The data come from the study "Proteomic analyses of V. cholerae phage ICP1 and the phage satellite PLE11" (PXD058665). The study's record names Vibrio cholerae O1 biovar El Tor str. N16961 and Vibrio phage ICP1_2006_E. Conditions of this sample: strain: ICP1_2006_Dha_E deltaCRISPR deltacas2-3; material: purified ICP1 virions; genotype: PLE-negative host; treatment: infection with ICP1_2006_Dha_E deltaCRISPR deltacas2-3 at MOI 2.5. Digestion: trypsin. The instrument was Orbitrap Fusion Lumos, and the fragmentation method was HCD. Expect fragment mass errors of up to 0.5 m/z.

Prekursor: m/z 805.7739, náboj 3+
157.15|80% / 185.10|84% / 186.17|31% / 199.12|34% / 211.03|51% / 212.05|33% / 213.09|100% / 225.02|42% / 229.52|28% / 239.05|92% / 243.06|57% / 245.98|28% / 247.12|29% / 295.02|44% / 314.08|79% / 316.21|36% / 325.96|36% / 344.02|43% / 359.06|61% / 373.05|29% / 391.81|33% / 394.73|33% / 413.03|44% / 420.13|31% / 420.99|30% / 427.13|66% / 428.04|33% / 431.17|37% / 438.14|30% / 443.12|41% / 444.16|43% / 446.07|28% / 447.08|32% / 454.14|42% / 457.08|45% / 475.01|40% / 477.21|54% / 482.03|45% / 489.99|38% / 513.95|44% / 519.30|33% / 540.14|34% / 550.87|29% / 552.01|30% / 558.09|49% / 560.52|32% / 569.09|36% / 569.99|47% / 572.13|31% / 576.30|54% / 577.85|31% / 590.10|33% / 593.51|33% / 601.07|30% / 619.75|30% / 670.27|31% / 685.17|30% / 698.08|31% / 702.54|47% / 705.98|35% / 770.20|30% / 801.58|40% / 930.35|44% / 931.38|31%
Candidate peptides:
#1 AIEIYVPDIGADEVEVTEILVK: 0.90
PTMs: none; Calculated monoisotopic mass: 2414.2832 Da; Bonds covered: 10 of 21; Measured neutral mass: 2414.300 Da
Fragment annotation: a2 (157.15), b2 (185.10), y2 (245.98), b3 (314.08), y3 (359.06), b4 (427.13), b5 (590.10), y5 (601.07), y6 (702.54), y7 (801.58), y8 (930.35), y8 isotope (931.38)